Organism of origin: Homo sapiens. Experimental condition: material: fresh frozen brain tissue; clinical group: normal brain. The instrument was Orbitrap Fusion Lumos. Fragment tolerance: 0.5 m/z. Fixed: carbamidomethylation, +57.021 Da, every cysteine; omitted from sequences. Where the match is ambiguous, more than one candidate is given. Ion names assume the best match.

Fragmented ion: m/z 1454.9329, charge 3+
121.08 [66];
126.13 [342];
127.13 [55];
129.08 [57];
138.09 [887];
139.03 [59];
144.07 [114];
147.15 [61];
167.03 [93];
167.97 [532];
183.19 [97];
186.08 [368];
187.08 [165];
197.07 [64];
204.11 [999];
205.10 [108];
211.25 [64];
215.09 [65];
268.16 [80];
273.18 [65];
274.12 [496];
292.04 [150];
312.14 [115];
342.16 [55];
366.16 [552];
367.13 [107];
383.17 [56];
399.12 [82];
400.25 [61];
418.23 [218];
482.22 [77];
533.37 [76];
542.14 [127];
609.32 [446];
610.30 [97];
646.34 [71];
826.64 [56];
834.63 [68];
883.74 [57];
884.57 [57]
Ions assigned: -
Suggested sequence: none found